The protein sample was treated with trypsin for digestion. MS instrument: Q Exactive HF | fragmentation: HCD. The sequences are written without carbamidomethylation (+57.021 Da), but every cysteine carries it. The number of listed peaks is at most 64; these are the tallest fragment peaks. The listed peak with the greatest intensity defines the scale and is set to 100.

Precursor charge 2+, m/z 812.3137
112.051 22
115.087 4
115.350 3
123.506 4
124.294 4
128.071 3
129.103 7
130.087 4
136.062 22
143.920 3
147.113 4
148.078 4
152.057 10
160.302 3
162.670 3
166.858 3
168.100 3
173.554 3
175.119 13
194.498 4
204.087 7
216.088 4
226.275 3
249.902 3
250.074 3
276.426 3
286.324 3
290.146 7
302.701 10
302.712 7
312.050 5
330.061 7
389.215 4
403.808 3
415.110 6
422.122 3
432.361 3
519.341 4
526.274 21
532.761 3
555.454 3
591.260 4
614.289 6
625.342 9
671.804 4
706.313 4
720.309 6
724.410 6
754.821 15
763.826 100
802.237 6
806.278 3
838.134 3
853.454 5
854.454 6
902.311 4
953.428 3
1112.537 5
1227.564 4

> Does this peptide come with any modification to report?
Reportable modification: yes; phosphorylation on S2.

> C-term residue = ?
That is arginine (R).

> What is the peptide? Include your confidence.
{"DS(+79.97)DDEEEVVHVDR": "99%"}

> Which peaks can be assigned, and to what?
y(1) 175.119, y(2) 290.146, y(3) 389.215, y(4) 526.274, y(5) 625.342, y(6) 724.410, y(7) 853.454, b(4)-H3PO4 415.110, b(7)-H3PO4 802.237, y(7) iso1 854.454

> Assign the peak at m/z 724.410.
m/z 724.410 = y(6); the last 6 residues (VVHVDR), charge 1+.

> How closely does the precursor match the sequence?
Theoretical m/z 812.3121; mass error +1.9 ppm.